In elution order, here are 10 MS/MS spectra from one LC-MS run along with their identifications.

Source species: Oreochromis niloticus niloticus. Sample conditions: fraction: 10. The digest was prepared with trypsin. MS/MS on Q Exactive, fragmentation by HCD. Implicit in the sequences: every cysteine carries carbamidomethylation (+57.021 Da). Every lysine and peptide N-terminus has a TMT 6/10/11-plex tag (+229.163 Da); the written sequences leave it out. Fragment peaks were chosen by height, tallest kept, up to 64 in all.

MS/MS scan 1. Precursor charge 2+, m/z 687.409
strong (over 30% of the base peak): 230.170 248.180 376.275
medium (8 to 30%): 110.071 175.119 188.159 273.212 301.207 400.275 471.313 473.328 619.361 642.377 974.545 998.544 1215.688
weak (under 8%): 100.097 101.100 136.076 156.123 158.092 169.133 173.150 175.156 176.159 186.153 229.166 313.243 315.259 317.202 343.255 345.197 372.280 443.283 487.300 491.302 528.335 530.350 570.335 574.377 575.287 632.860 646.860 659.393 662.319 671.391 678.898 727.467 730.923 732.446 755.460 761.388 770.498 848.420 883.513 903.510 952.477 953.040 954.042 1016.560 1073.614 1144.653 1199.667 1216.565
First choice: AVAGNIQDK
Confidence in the match: 99%
Not ruled out: none
Modifications: only the fixed ones | Formula: C54[13C]8H106N14[15N]2O18 | Calculated monoisotopic mass: 1372.8080 Da | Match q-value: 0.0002 | Protein match: Vinculin (VCL, I3JTC1) | Residues: 836-844
Explained peaks:
  230.170 tag ion
  273.212 a1
  301.207 b1
  372.280 a2
  376.275 y1
  400.275 b2
  471.313 b3
  491.302 y2
  528.335 b4
  619.361 y3
  642.377 b5
  678.898 parent-NH3²⁺
  727.467 a6
  732.446 y4
  755.460 b6
  883.513 b7
  903.510 y6
  974.545 y7
  998.544 b8
  1073.614 y8

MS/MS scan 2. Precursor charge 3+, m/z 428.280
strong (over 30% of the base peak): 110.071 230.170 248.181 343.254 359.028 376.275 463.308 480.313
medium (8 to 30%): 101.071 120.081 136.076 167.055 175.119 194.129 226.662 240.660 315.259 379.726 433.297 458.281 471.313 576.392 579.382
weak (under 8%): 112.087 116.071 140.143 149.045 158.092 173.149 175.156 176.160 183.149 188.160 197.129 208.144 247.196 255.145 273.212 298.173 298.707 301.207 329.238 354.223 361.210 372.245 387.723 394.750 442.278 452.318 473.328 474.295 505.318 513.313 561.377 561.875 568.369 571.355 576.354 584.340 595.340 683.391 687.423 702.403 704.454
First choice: IHVQISK
Confidence in the match: 99%
Not ruled out: none
Modifications: only the fixed ones | Formula: C53[13C]8H105N13[15N]2O14 | Calculated monoisotopic mass: 1281.8175 Da | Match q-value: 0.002
Explained peaks:
  101.071 immonium Q
  110.071 immonium H
  230.170 tag ion
  240.660 b2²⁺
  315.259 a1
  343.254 b1
  354.223 b4²⁺
  376.275 y1
  452.318 a2
  463.308 y2
  480.313 b2
  561.377 b3-H2O
  576.392 y3
  579.382 b3
  687.423 y4-NH3
  704.454 y4

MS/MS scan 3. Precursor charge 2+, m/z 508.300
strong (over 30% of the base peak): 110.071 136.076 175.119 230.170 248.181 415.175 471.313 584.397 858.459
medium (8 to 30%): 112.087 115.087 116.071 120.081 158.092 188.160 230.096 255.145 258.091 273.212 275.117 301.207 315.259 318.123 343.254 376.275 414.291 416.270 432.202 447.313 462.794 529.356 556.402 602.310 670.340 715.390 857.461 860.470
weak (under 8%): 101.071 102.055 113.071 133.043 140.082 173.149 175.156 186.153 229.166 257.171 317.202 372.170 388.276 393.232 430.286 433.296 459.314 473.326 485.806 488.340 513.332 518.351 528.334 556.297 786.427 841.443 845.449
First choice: ALGIPCR
Confidence in the match: 95%
Not ruled out: none
Modifications: only the fixed ones | Formula: C41[13C]4H79N12[15N]O11S | Calculated monoisotopic mass: 1014.5847 Da | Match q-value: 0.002
Explained peaks:
  112.087 immonium R-NH3
  133.043 immonium C(cam)
  158.092 y1-NH3
  175.119 y1
  230.170 tag ion
  273.212 a1
  301.207 b1
  318.123 y2-NH3
  414.291 b2
  415.175 y3-NH3
  432.202 y3
  471.313 b3
  556.402 a4
  584.397 b4
  602.310 y5
  715.390 y6

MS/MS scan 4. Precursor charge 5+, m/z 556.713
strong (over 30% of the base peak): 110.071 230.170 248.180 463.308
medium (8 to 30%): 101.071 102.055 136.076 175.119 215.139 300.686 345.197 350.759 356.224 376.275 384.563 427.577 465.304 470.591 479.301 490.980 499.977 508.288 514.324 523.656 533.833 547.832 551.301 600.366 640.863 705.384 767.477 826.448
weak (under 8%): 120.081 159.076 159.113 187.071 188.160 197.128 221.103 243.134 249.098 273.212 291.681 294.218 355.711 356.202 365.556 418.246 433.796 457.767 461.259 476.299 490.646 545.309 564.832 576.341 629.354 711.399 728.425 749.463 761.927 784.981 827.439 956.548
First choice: KLPCHGEELELTSVQHSK
Confidence in the match: 99%
Not ruled out: none
Modifications: only the fixed ones | Formula: C113[13C]12H206N29[15N]3O36S | Calculated monoisotopic mass: 2778.5307 Da | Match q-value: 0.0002 | Protein match: Cystatin-B (LOC109203571, A0A669CGK0) | Residues: 73-90
Explained peaks:
  101.071 immonium Q
  102.055 immonium E
  110.071 immonium H
  159.076 internal GE-CO
  187.071 internal GE
  197.128 internal LT-H2O
  215.139 internal LT
  230.170 tag ion
  243.134 internal EL
  291.681 y3-H2O²⁺
  294.218 b1²⁺
  300.686 y3²⁺
  350.759 b2²⁺
  355.711 y4-H2O²⁺
  356.202 y4-NH3²⁺
  365.556 b5³⁺
  376.275 y1
  384.563 b6³⁺
  427.577 b7³⁺
  457.767 y6²⁺
  463.308 y2
  470.591 b8³⁺
  479.301 b4²⁺
  508.288 y7²⁺
  547.832 b5²⁺
  551.301 b10³⁺
  564.832 y8²⁺
  576.341 b6²⁺
  600.366 y3
  629.354 y9²⁺
  640.863 b7²⁺
  705.384 b8²⁺
  711.399 y4-NH3
  728.425 y4
  761.927 b9²⁺
  826.448 b10²⁺

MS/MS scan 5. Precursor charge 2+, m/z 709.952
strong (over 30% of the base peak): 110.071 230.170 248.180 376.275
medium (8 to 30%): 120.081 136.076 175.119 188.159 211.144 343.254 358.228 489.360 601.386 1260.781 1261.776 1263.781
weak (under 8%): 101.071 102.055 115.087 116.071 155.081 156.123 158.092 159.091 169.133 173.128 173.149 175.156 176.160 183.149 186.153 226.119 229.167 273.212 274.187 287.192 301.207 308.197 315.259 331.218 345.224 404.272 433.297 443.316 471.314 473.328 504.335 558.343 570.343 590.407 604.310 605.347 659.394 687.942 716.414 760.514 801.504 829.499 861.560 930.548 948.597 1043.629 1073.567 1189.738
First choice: AGLSTGLTLK
Confidence in the match: 99%
Not ruled out: none
Modifications: only the fixed ones | Formula: C58[13C]8H117N13[15N]2O18 | Calculated monoisotopic mass: 1417.8910 Da | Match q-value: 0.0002 | Protein match: Very long-chain specific acyl-CoA dehydrogenase, mitochondrial (ACADVL, I3JB46) | Residues: 518-527
Explained peaks:
  230.170 tag ion
  273.212 a1
  301.207 b1
  358.228 b2
  376.275 y1
  443.316 a3
  471.314 b3
  489.360 y2
  558.343 b4
  590.407 y3
  659.394 b5
  716.414 b6
  760.514 y5
  801.504 a7
  829.499 b7
  861.560 y6
  930.548 b8
  948.597 y7
  1043.629 b9

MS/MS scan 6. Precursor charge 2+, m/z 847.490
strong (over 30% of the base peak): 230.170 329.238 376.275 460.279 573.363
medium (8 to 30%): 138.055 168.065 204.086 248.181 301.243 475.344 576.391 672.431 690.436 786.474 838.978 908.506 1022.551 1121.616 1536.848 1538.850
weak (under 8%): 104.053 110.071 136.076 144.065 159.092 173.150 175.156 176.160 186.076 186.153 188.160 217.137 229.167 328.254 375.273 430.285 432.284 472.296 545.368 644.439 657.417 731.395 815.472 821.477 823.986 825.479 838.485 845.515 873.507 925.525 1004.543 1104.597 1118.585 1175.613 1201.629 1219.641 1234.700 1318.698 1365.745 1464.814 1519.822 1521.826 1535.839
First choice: VMLVNSMNTVK
Confidence in the match: 99%
Not ruled out: none
Modifications: only the fixed ones | Formula: C68[13C]8H134N16[15N]2O20S2 | Calculated monoisotopic mass: 1692.9672 Da | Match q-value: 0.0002 | Protein match: Vinculin (VCL, A0A669ED67) | Residues: 189-199
Explained peaks:
  104.053 immonium M
  230.170 tag ion
  301.243 a1
  329.238 b1
  376.275 y1
  432.284 a2
  460.279 b2
  475.344 y2
  545.368 a3
  573.363 b3
  576.391 y3
  644.439 a4
  672.431 b4
  690.436 y4
  786.474 b5
  821.477 y5
  838.485 parent-H2O²⁺
  838.978 parent-NH3²⁺
  845.515 a6
  873.507 b6
  908.506 y6
  1004.543 b7
  1022.551 y7
  1104.597 y8-NH3
  1118.585 b8
  1121.616 y8
  1201.629 b9-H2O
  1219.641 b9
  1234.700 y9
  1318.698 b10
  1365.745 y10

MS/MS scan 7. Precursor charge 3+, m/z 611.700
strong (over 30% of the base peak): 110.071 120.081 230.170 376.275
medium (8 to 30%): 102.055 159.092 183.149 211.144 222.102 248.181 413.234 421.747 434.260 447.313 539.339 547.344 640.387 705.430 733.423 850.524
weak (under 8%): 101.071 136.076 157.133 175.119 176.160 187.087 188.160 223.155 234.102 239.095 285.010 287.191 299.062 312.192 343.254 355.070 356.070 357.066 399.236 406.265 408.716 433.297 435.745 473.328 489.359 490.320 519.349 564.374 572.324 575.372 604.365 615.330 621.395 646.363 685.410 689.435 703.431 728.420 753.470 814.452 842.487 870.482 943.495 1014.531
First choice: GFLWHIPLTYK
Confidence in the match: 99%
Not ruled out: none
Modifications: only the fixed ones | Formula: C86[13C]8H139N17[15N]2O18 | Calculated monoisotopic mass: 1832.0755 Da | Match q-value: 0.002 | Protein match: Aminopeptidase (ERAP2, A0A669E2J8) | Residues: 601-611
Explained peaks:
  110.071 immonium H
  120.081 immonium F
  136.076 immonium Y
  159.092 immonium W
  183.149 internal IP-CO
  211.144 internal IP
  230.170 tag ion
  287.191 b1
  312.192 internal PLT
  376.275 y1
  406.265 a2
  434.260 b2
  435.745 b5²⁺
  519.349 a3
  539.339 y2
  547.344 b3
  640.387 y3
  705.430 a4
  733.423 b4
  753.470 y4
  842.487 a5
  850.524 y5
  870.482 b5
Likely co-fragmented peptide: LNDLEEALQQAK, charge 3, m/z 610.68; its peaks: y2 447.313, b3 572.324, y3 575.372, b4 685.410, y4 703.431, b5 814.452, b6 943.495, b7 1014.531

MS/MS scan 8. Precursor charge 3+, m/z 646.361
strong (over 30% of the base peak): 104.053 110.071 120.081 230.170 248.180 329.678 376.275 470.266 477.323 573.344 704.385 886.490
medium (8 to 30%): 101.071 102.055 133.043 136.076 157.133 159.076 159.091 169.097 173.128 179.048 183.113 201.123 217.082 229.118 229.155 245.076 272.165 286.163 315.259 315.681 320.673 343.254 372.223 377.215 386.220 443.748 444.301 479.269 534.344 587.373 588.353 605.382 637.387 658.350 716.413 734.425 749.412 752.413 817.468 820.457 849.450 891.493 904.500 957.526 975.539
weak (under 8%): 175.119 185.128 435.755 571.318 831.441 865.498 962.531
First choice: ITEMISALDEQTK
Confidence in the match: 99%
Not ruled out: none
Modifications: only the fixed ones | Formula: C78[13C]8H147N17[15N]2O28S | Calculated monoisotopic mass: 1936.0593 Da | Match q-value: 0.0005 | Protein match: Serpin peptidase inhibitor, clade A (alpha-1 antiproteinase, antitrypsin), member 10b (serpina10b, I3KW84) | Residues: 178-190
Explained peaks:
  101.071 immonium Q
  102.055 immonium E
  104.053 immonium M
  157.133 internal AL-CO
  159.076 internal SA
  173.128 internal IS-CO
  183.113 internal IS-H2O
  185.128 internal AL
  201.123 internal IS
  217.082 internal DE-CO
  229.118 internal LD
  230.170 tag ion
  245.076 internal DE
  315.259 a1
  343.254 b1
  376.275 y1
  444.301 b2
  477.323 y2
  573.344 b3
  587.373 y3-H2O
  588.353 y3-NH3
  605.382 y3
  704.385 b4
  716.413 y4-H2O
  734.425 y4
  817.468 b5
  831.441 y5-H2O
  849.450 y5
  886.490 b6-H2O
  904.500 b6
  957.526 b7-H2O
  962.531 y6
  975.539 b7
Likely co-fragmented peptide: YGWLAAPPAFVSAK, charge 3, m/z 646.04; its peaks: y3 534.344, b4 749.412, b5 820.457, b6 891.493

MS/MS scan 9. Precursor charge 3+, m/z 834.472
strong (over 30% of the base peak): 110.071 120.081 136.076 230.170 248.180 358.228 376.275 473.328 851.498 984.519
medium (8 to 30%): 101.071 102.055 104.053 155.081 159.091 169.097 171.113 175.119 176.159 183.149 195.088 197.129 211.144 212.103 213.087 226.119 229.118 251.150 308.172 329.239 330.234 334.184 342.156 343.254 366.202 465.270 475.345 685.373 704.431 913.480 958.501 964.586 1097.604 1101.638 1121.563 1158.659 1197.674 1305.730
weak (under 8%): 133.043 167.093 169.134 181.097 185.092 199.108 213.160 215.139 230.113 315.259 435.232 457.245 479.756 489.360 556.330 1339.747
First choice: QPTELDALVFGHLFTILTTR
Confidence in the match: 99%
Not ruled out: none
Modifications: only the fixed ones | Formula: C113[13C]4H186N27[15N]O32 | Calculated monoisotopic mass: 2500.3893 Da | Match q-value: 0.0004 | Protein match: Metaxin-2 (MTX2, I3IYJ2) | Residues: 207-226
Explained peaks:
  101.071 immonium Q
  102.055 immonium E
  110.071 immonium H
  120.081 immonium F
  167.093 internal GH-CO
  171.113 internal PT-CO
  175.119 y1
  181.097 internal PT-H2O
  195.088 internal GH
  197.129 internal TI-H2O
  199.108 internal PT
  213.160 internal LV
  215.139 internal TI
  229.118 internal LD
  230.170 tag ion
  251.150 internal HL
  308.172 internal GHL
  330.234 a1
  342.156 internal FGH
  358.228 b1
  556.330 b3
  685.373 b4
  704.431 y6
  851.498 y7
  913.480 b6
  964.586 y8
  984.519 b7
  1097.604 b8
  1101.638 y9
  1158.659 y10
  1305.730 y11

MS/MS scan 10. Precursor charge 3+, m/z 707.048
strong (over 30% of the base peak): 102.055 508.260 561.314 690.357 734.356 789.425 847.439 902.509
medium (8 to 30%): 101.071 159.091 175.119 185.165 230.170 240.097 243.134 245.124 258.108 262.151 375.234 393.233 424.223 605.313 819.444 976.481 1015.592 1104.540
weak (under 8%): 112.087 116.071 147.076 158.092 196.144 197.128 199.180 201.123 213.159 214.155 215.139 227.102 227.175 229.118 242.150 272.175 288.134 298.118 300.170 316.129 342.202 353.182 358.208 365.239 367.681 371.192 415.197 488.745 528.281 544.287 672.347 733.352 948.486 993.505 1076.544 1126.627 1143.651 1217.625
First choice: YDPELEQILVEWISR
Confidence in the match: 99%
Not ruled out: none
Modifications: only the fixed ones | Formula: C95[13C]4H152N21[15N]O29 | Calculated monoisotopic mass: 2118.1200 Da | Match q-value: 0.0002 | Protein match: Transgelin (TAGLN, I3KIQ6) | Residues: 29-43
Explained peaks:
  101.071 immonium Q
  102.055 immonium E
  112.087 immonium R-NH3
  158.092 y1-NH3
  159.091 immonium W
  175.119 y1
  185.165 internal LV-CO
  199.180 internal IL-CO
  201.123 internal IS
  213.159 internal LV
  214.155 internal QI-CO
  215.139 internal EL-CO
  227.102 internal PE
  227.175 internal IL
  229.118 internal VE
  230.170 tag ion
  240.097 internal EQ-H2O
  242.150 internal QI
  243.134 internal EL
  245.124 y2-NH3
  258.108 internal EQ
  262.151 y2
  272.175 internal WI-CO
  288.134 internal EW-CO
  298.118 internal EW-H2O
  300.170 internal WI
  316.129 internal EW
  342.202 internal LVE
  353.182 internal LEQ-H2O
  358.208 y3-NH3
  365.239 a1
  371.192 internal LEQ
  375.234 y3
  393.233 b1
  415.197 internal VEW
  508.260 b2
  528.281 internal LVEW
  544.287 y4-NH3
  561.314 y4
  605.313 b3
  672.347 y5-H2O
  690.357 y5
  734.356 b4
  789.425 y6
  819.444 a5
  847.439 b5
  902.509 y7
  948.486 a6
  976.481 b6
  1015.592 y8
  1076.544 a7
  1104.540 b7
  1126.627 y9-NH3
  1143.651 y9
  1217.625 b8